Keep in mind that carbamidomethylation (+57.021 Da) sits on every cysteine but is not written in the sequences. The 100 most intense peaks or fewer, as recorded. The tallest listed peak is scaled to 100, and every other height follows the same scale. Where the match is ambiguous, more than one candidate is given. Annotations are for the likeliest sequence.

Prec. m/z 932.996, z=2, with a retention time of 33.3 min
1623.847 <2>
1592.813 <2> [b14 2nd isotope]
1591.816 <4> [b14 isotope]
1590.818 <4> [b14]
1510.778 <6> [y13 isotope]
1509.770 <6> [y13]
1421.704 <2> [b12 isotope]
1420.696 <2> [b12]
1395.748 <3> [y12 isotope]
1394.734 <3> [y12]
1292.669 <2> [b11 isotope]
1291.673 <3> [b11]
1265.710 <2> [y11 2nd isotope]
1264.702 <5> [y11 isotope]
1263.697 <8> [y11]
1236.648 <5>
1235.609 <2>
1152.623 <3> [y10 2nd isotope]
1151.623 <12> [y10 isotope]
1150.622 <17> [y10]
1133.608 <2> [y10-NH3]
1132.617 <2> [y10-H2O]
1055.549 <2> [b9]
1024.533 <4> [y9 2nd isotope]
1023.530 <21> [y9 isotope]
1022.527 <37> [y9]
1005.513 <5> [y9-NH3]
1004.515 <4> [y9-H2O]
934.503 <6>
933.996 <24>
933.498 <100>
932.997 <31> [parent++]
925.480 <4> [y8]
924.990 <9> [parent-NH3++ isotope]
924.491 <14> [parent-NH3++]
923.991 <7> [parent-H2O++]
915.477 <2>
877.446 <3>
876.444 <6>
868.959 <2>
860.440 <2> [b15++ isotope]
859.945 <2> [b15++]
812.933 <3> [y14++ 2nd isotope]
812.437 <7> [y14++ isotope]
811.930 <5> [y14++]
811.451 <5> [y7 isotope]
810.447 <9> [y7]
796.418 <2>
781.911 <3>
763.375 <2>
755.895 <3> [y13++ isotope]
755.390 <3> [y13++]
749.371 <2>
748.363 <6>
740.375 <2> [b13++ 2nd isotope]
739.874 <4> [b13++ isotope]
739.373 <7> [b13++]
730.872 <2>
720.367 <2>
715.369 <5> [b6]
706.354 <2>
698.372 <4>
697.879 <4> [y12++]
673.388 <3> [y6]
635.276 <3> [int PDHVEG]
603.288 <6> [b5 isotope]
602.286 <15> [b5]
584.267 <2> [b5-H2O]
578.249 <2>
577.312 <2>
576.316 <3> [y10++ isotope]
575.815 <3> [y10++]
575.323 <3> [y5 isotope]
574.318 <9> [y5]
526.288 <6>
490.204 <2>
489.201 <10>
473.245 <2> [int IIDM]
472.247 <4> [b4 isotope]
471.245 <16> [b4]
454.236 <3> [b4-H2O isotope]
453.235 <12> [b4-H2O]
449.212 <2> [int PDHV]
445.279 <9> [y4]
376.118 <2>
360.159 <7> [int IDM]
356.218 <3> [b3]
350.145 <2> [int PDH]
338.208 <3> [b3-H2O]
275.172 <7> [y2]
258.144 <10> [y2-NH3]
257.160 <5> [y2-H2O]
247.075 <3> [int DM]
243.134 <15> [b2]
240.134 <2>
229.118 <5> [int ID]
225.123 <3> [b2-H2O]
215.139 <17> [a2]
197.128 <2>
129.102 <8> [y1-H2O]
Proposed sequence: EIIDMIKPDHVEGIQK [0.99]
Theoretical neutral mass: 1863.9764 Da; Bonds covered: 14 of 15; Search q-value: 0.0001; Protein match: Kinectin (Ktn1, Q61595); Protein positions: 253-268

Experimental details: Species of origin: Mus musculus. The sample: strain: B16F10; material: cells; genotype: stable expression of TurboID-MFN2; extract: streptavidin pull-down of biotinylated proteins. Proteins were subjected to digestion with trypsin. Spectra were acquired by HCD fragmentation; the instrument was Q Exactive.